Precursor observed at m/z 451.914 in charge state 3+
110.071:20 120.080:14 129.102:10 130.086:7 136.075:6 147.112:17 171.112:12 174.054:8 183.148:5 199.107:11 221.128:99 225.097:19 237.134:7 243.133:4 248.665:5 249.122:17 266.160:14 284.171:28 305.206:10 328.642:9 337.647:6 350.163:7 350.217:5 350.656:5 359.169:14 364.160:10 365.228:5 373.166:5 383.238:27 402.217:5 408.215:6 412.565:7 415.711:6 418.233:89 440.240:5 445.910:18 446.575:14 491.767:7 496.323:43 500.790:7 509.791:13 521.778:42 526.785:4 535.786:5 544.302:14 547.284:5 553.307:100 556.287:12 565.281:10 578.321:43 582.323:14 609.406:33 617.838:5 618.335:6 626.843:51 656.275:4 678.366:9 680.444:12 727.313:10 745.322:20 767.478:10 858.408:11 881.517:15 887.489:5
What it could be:
1. TFSHNSALLVHK (prob. 0.99)
Modifications: none; Calculated mass: 1352.7201 Da; Bonds covered: 11 of 11; Neutral mass: 1352.720 Da
Fragment ions: y1 at 147.112, y2 at 284.171, y3 at 383.238, y4 at 496.323, y4(2+) at 248.665, y5 at 609.406, y5(2+) at 305.206, y6 at 680.444, y7 at 767.478, y8 at 881.517, y9(2+) at 509.791, y10(2+) at 553.307, y11(2+) at 626.843, y11(3+) at 418.233, b2 at 249.122, b6(2+) at 337.647, b7 at 745.322, b7(2+) at 373.166, b8 at 858.408, b10(2+) at 535.786, y1-18 at 129.102, y1-17 at 130.086, y2-18 at 266.160, y3-18 at 365.228, y9-18(2+) at 500.790, y10-18(2+) at 544.302, y11-18(2+) at 617.838, b6-18 at 656.275, b6-18(2+) at 328.642, b7-18 at 727.313, b7-18(2+) at 364.160, a2 at 221.128, precursor-18(3+) at 445.910, SH internal at 225.097, VH internal at 237.134, LVH internal at 350.217, H immonium at 110.071, F immonium at 120.080, y11-18(2+) isotope at 618.335

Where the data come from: Sample details: run type: standard. Fragmentation was done with HCD. Source: synthetic peptides.